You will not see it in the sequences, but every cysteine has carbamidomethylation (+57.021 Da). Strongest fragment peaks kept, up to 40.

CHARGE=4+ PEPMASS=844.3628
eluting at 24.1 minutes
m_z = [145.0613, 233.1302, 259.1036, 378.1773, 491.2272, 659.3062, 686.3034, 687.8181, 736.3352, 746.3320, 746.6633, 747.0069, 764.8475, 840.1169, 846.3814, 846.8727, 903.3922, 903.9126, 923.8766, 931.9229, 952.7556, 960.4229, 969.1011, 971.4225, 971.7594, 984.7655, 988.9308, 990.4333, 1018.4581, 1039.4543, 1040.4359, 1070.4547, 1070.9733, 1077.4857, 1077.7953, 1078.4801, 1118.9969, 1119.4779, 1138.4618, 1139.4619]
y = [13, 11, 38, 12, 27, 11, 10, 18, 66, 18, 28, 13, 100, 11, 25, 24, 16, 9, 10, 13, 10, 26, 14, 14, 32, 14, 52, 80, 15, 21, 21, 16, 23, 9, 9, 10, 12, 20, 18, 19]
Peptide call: SGNFGGSRNM[Oxidation]GGPYGGGNYGPGGSGGSGGYGGRSRY (strong)
PTMs: oxidation on M10
Molecular formula: C139H200N48O50S
Calculated mass: 3373.4304 Da
Cleavages seen: 15 of 35
Protein: Heterogeneous nuclear ribonucleoproteins A2/B1 (HNRNPA2B1, P22626)
Position in protein: 318-353
Organism: Homo sapiens
Precursor neutral mass: 3373.422 Da
Assignments: 764.8475 (y17(2+)); 990.4333 (y32(3+)); 736.3352 (y16(2+)); 988.9308 (y22(2+)); 259.1036 (b3); 971.7594 (y31(3+) isotope); 746.6633 (y24(3+) isotope); 491.2272 (y16(3+)); 960.4229 (y21(2+)); 846.3814 (y18(2+)); 1039.4543 (y33(3+)); 1139.4619 (b12 isotope); 687.8181 (y15(2+)); 1138.4618 (b12); 746.3320 (y24(3+)); 1070.4547 (y23(2+)); 903.3922 (y19(2+)); 971.4225 (y31(3+)); 145.0613 (b2); 931.9229 (y20(2+)); 1118.9969 (y24(2+)); 840.1169 (prec-NH3(4+)); 659.3062 (y14(2+)); 923.8766 (b19(2+)); 1077.4857 (y34(3+))

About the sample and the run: The sample is from Homo sapiens. Acquired with HCD fragmentation.